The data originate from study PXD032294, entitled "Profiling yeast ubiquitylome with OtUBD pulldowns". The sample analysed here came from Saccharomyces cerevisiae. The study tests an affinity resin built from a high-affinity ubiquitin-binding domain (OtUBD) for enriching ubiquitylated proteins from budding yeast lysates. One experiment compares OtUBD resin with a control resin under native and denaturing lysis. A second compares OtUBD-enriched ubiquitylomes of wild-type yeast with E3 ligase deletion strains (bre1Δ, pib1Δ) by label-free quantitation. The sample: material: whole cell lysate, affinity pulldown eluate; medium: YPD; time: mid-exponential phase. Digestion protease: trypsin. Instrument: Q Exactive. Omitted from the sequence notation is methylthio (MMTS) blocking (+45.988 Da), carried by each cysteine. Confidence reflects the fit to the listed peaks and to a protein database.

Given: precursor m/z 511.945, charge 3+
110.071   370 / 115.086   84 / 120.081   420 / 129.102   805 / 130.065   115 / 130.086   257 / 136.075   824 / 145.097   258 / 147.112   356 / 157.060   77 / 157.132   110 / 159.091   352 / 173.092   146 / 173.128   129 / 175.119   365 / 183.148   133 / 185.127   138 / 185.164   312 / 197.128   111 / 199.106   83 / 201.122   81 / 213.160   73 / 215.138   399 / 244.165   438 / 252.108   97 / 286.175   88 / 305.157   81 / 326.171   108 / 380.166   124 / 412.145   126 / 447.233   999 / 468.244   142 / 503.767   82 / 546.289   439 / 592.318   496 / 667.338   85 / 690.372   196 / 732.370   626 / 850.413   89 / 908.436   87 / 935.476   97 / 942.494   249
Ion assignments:
147.112	y1 +K
244.165	y2 +P
546.289	y5 +STN
732.370	y6 +W
942.494	y8 +PL
213.160	b2 +LV
592.318	b5 +NHQ
129.102	y1-H2O
130.086	y1-NH3
447.233	b4-NH3
185.164	a2
252.108	internal NH
380.166	internal NHQ
110.071	H immonium
159.091	W immonium
Shortlist:
1. LVNHQPLWSTNPK, 99%
Modified residues: none; Molecular formula: C70H108N20O19; Calculated monoisotopic mass: 1532.8100 Da; Explained intensity: 56%; Bonds covered: 6 of 12; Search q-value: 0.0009; Protein match: Spindle pole body component SPC97 (SPC97, P38863); Protein's organism: Saccharomyces cerevisiae; Neutral mass: 1532.813 Da